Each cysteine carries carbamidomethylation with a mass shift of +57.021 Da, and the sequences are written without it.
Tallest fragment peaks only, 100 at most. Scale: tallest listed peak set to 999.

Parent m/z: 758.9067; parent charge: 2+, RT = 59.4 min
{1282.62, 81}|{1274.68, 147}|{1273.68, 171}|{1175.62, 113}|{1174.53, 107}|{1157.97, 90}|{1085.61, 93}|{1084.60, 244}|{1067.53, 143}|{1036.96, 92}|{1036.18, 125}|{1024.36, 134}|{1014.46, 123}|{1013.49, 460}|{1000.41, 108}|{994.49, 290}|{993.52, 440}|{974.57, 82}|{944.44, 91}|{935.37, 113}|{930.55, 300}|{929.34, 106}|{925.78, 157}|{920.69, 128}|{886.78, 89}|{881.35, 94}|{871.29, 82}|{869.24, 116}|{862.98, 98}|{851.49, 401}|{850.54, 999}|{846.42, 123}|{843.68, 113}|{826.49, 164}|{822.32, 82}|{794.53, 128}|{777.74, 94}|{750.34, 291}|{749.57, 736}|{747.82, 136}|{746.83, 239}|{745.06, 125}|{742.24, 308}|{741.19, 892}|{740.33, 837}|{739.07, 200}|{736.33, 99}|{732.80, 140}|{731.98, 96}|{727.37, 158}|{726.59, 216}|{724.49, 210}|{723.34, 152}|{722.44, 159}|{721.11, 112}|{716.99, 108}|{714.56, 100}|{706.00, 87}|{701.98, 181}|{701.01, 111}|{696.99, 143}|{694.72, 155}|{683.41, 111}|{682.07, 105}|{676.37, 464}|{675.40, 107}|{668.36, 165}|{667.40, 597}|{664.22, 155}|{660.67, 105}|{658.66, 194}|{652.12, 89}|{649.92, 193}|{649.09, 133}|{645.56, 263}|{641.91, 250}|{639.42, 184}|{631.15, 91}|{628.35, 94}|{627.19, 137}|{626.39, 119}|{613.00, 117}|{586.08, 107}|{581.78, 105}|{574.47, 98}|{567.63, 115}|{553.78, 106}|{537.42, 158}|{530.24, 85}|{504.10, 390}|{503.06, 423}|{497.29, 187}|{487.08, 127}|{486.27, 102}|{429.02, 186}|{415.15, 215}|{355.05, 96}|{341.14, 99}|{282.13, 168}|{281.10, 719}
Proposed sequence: PSTFAYPAPLEVPK
ID confidence: leaning, 80%
Observed mass: 1515.799 Da
Fragment annotation: 415.15 (b4-H2O), 486.27 (b5-H2O), 667.40 (b6), 668.36 (b6 isotope), 749.57 (p-H2O(2+)), 850.54 (y8), 851.49 (y8 isotope), 1013.49 (y9), 1014.46 (y9 isotope), 1084.60 (y10), 1085.61 (y10 isotope), 1174.53 (b11), 1273.68 (b12), 1274.68 (b12 isotope)

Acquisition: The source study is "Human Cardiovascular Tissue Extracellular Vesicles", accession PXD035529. The study characterises the proteome of tissue-entrapped extracellular vesicles from human cardiovascular tissues to understand their role in vascular and valvular calcification. Vesicles were isolated from carotid arteries (endarterectomy tissue) and aortic valves, both normal and diseased, by enzymatic digestion, serial ultracentrifugation and density-gradient separation. Tissue enzymatic digestion, serial (ultra)centrifugation, iodixanol density-gradient EV isolation; peptides on Easy-nLC1000 with C18 trap and EASY-Spray column, 90 min gradient, Orbitrap Fusion Lumos, CID ion-trap MS/MS, iodixanol mass excluded. Conditions of this sample: organism: Homo sapiens; material: aortic valve tissue extracellular vesicles. Proteolysis was carried out with trypsin. Acquisition details: instrument Orbitrap Fusion Lumos, fragmentation CID. Low-resolution MS/MS; allow 0.5 m/z on fragment masses.